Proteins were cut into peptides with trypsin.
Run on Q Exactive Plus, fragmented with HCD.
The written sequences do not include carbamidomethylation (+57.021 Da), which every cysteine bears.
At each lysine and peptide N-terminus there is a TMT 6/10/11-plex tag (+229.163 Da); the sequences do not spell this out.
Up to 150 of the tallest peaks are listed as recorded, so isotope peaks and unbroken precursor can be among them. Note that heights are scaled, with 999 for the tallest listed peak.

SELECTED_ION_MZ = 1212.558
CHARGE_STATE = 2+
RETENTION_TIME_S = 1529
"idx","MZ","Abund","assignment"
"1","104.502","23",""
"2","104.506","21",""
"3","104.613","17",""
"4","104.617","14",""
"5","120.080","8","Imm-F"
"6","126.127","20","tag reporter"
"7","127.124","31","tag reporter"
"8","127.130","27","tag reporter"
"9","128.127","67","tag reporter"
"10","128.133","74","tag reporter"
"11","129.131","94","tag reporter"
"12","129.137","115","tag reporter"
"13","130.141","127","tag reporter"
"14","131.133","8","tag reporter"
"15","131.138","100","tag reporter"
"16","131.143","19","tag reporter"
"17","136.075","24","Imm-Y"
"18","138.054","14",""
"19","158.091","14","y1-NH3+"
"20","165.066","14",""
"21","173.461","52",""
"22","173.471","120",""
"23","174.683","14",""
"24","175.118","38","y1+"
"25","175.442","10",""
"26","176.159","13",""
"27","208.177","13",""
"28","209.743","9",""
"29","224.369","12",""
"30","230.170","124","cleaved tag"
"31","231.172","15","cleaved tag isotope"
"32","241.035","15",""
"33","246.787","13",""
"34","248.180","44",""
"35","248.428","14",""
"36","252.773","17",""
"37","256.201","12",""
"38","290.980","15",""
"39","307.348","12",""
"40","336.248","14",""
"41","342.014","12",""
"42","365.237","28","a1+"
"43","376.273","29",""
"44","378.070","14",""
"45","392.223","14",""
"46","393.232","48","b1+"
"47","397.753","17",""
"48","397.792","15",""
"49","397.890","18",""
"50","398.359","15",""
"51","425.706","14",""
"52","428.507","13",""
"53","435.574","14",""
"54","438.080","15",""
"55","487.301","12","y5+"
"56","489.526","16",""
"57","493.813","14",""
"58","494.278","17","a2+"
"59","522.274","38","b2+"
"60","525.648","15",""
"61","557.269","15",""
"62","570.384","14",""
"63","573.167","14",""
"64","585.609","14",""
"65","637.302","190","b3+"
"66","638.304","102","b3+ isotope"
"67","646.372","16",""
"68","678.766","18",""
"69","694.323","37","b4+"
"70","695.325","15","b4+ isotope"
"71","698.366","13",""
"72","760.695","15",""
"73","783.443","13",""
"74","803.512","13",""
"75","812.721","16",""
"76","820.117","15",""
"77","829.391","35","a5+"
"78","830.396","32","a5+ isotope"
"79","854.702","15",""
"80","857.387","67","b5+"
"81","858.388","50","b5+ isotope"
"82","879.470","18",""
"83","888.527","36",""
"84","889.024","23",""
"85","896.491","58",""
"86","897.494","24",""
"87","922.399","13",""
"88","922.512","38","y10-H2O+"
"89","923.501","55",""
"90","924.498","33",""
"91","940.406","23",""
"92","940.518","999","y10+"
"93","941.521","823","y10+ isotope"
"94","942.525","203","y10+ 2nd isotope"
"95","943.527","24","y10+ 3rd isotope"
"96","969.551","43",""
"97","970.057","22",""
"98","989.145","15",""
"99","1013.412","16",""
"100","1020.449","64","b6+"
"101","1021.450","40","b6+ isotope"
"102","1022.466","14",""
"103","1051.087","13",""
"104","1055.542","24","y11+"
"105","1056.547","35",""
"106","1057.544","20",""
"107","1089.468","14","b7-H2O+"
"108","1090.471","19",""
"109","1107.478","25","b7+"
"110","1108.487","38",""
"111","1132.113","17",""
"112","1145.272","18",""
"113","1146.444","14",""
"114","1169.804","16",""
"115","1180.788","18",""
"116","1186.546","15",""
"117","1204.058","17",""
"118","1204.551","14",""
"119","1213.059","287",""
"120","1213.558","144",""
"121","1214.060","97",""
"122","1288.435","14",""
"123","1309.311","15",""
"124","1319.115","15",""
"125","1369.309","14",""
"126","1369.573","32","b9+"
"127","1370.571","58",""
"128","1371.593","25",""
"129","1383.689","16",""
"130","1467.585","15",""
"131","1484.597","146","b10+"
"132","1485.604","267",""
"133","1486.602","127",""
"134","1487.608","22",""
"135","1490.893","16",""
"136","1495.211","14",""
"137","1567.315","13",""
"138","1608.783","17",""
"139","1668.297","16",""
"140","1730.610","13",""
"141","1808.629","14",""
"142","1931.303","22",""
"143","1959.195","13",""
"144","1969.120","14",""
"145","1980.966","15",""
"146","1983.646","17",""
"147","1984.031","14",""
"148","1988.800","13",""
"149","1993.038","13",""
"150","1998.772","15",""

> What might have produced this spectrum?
{"YEDGYYSFDDPPTTGLGAAR": 0.99}

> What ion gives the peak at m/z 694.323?
Peak m/z 694.323 -> b4+: the first 4 residues (YEDG), charge 1+.